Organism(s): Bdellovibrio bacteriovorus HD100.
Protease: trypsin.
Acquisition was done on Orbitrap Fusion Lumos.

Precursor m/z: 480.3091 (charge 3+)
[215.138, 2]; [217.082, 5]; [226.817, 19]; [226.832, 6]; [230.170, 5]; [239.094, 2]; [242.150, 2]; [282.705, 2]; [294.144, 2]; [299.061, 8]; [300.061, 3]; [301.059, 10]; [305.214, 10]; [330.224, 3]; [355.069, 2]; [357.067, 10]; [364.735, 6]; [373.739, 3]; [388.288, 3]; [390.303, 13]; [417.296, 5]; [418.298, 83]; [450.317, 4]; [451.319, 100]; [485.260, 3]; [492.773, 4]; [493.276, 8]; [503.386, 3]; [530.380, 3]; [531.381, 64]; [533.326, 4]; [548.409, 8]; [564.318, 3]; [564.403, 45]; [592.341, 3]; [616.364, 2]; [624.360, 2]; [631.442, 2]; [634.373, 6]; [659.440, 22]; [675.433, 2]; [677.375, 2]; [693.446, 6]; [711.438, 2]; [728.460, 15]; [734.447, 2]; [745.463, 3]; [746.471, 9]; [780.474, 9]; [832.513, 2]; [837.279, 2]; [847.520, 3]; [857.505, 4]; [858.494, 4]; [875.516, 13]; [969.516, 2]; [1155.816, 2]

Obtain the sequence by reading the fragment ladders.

The precursor has m/z 480.3091 and charge 3+, which gives a neutral mass of 1437.905 Da.

y series from the C-terminal end, starting value H2O + H+ (19.018):
y1 451.319: +432.301 = K(+304.21)
y2 564.403: +113.084 = L/I
y3 693.446: +129.043 = E
y4 780.474: +87.028 = S
The whole peptide (MH+) lies 658.44 above the last y ion, matching a stretch that the mass alone does not identify

Series: b; read from: N-terminus; start: a proton (1.007):
b1 418.298: +417.291 = L/I with the terminal +304.21
b2 531.381: +113.083 = L/I
b3 659.440: +128.059 = Q
b4 746.471: +87.031 = S
b5 875.516: +129.045 = E
From the last b ion to the whole peptide (MH+, less water): 545.39 = possibly K(+304.21) + L/I (order not shown)

The peptide that matches is (tmtpro)-ILQSEIK(tmtpro), with a calculated mass of 1437.905 Da. The masses do not tell L from I, so that choice is not read from the ladders.

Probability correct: 0.99
Explained peaks:
  451.319 y1
  564.403 y2
  282.705 y2^2
  693.446 y3
  780.474 y4
  418.298 b1
  531.381 b2
  659.440 b3
  746.471 b4
  875.516 b5
  675.433 y3-18
  728.460 b4-18
  857.505 b5-18
  858.494 b5-17
  390.303 a1
  503.386 a2
  631.442 a3
  847.520 a5
  217.082 SE internal
  242.150 LQ internal
  305.214 whole tag